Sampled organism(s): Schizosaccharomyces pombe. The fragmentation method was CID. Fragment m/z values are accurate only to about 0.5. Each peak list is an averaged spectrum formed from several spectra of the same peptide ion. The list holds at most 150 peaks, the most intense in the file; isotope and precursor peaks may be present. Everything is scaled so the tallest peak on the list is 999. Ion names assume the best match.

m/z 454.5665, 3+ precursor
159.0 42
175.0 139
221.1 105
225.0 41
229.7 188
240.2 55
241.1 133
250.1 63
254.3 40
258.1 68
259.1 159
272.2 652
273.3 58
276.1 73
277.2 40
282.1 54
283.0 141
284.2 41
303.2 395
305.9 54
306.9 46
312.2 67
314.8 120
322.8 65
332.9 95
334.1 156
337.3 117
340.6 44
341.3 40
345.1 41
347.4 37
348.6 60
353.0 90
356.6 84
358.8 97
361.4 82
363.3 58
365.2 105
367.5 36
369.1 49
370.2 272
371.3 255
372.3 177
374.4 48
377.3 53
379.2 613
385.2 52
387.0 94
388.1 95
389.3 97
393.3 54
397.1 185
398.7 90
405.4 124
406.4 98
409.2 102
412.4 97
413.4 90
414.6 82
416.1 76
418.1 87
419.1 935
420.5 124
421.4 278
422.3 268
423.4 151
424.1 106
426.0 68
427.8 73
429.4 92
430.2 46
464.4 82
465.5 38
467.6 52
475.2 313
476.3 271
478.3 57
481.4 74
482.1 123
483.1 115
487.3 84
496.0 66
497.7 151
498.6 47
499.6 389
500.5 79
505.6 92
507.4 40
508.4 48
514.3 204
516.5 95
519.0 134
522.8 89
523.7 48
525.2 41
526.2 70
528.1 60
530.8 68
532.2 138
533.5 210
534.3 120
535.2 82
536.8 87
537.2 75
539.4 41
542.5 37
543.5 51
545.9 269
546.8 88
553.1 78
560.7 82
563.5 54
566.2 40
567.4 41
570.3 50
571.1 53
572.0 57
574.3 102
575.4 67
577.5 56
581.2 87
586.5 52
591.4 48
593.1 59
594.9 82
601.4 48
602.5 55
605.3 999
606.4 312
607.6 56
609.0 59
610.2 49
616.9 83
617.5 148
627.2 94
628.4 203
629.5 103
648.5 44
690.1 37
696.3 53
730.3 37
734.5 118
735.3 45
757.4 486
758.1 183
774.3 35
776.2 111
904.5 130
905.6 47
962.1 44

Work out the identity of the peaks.
272.2: y2, 605.3: y4, 303.2: y4^2, 734.5: y5, 617.5: y9^2, 258.1: b2, 628.4: b5, 314.8: b5^2, 757.4: b6, 379.2: b6^2, 904.5: b7, 545.9: b8^2, 240.2: b2-18, 606.4: y4 M+1, 629.5: b5 M+1, 905.6: b7 M+1

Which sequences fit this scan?
1. KELQEEFWPR	0.99

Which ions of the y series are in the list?
y2, y4, y5 and y9.

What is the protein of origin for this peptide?
Protein wos2 (wos2, Q11118), residues 90 to 99.

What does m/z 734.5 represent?
Assignment for m/z 734.5: y5, i.e. the last 5 residues (EFWPR), charge 1+.

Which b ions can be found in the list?
b2, b5, b6, b7 and b8.